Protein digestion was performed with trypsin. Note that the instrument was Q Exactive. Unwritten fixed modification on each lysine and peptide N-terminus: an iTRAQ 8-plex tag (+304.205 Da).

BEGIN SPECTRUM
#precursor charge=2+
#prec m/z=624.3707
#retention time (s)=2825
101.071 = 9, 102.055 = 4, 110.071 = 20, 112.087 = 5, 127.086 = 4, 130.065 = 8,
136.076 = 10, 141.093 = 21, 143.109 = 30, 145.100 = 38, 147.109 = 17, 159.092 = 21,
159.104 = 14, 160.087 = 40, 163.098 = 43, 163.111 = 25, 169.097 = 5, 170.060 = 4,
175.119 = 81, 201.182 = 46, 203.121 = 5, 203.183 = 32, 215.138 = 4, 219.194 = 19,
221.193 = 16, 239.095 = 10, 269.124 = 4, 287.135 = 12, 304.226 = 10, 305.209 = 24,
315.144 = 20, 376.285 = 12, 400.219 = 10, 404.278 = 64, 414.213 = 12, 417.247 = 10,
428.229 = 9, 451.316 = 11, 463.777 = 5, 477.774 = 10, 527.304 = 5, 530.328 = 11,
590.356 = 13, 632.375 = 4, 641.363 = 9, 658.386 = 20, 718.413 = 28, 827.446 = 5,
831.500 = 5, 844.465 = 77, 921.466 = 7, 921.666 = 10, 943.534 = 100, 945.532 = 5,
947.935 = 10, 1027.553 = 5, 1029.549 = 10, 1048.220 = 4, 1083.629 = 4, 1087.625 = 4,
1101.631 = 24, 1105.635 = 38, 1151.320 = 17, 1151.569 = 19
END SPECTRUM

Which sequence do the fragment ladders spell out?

For the precursor at m/z 624.3707 in charge state 2+, the neutral mass is 1246.727 Da.

y series, read from the C-terminus, beginning at water plus a proton (19.018):
y1 175.119: +156.101 = R
y3 417.247: +242.128 = a gap that may be E + L/I (this step gives no order)
y4 530.328: +113.081 = L/I
y5 658.386: +128.058 = Q
y6 844.465: +186.079 = W
MH+ minus the last y ion: 403.27 = V with the terminal +304.21

Reading the b ions from the N-terminus, with a proton (1.007) as the start:
b1 404.278: +403.271 = V with the terminal +304.21
b2 590.356: +186.078 = W
b3 718.413: +128.057 = Q
b4 831.500: +113.087 = L/I
Gap between the last b ion and the whole peptide (MH+, less water): 398.22 = a gap that this step does not resolve

Together the steps give VWQL[gap 242.128]R, with each open stretch written as its mass. Each L may be isoleucine.

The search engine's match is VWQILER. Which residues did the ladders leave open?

242.128 = LE (calculated 242.127)
The whole peptide comes to 1246.734 Da, against 1246.727 measured.

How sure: near certain
Peak identities:
- y1, 175.119
- y6, 844.465
- b1, 404.278
- b3, 718.413
- imm W, 159.092
- y5, 658.386
- b2, 590.356
- a1, 376.285
- y2-NH3, 287.135
- y4, 530.328
- y3-NH3, 400.219
- y3, 417.247
- imm Q, 101.071
- internal-WQI, 428.229
- y5-NH3, 641.363
- b4, 831.500
- y6-NH3, 827.446
- imm R-NH3, 112.087
- imm E, 102.055